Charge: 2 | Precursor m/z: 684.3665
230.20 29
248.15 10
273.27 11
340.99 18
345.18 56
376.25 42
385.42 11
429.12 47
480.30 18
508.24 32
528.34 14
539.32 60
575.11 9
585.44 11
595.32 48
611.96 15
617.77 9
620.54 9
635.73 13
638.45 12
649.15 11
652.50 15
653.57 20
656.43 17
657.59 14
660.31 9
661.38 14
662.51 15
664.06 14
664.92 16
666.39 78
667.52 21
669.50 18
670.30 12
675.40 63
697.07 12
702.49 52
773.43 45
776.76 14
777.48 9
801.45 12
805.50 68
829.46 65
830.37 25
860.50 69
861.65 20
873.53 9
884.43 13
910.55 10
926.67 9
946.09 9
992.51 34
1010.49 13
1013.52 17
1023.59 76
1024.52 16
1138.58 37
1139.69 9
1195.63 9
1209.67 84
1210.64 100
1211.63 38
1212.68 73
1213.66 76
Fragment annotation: 345.18: b1, 376.25: y1, 480.30: a2, 508.24: b2, 539.32: y2, 595.32: b3, 666.39: b4, 667.52: b4 13C, 675.40: prec-18^2+, 702.49: y3, 773.43: y4, 801.45: a5, 829.46: b5, 830.37: b5 13C, 860.50: y5, 861.65: y5 13C, 992.51: b6, 1023.59: y6, 1024.52: y6 13C
Ranking: {"(tmt)-DYSAYYK(tmt)": "99%"}
Precursor error: +0.7 ppm
Matched intensity: 45%
Cleavages seen: 6 of 6
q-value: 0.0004
Residues whose order the peaks leave open: none

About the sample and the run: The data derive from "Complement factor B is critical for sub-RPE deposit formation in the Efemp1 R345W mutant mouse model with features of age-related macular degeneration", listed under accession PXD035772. The sample was obtained from Mus musculus. For digestion, trypsin was used. Spectra were acquired by CID fragmentation; the instrument was Orbitrap Fusion Lumos. Fragments were measured at unit resolution, so match them within 0.5 m/z.